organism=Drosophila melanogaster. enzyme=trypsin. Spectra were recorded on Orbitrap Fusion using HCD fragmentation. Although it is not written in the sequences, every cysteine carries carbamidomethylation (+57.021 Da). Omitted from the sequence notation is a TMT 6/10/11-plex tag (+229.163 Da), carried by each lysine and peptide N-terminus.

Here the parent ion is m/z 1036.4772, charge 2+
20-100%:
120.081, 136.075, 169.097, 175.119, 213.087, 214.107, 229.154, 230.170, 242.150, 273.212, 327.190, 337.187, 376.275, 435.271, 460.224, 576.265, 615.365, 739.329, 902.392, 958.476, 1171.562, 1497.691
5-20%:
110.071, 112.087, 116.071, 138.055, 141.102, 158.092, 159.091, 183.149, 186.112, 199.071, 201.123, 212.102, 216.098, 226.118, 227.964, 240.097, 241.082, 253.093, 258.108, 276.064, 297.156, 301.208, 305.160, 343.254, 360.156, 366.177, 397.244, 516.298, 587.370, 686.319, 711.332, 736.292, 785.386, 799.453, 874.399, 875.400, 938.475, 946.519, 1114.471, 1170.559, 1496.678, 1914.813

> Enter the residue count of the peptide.
Residue count: 14.

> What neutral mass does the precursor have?
Neutral mass = 2 × (m/z − 1.00728) = 2070.940 Da.

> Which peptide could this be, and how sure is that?
1) ACDYYPDFFNDIFR (99%)

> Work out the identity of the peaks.
112.087 -> immonium R-NH3, 120.081 -> immonium F, 136.075 -> immonium Y, 158.092 -> y(1)-NH3, 175.119 -> y(1), 230.170 -> whole tag, 273.212 -> a(1), 301.208 -> b(1), 305.160 -> y(2)-NH3, 360.156 -> internal-PDF, 435.271 -> y(3), 576.265 -> b(3), 711.332 -> a(4), 736.292 -> internal-PDFFND, 739.329 -> b(4), 874.399 -> a(5), 875.400 -> a(5) isotope, 902.392 -> b(5), 958.476 -> y(7), 1114.471 -> b(7), 1170.559 -> y(9), 1171.562 -> y(9) isotope, 1496.678 -> y(11)

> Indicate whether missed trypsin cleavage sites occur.
Missed sites: 0.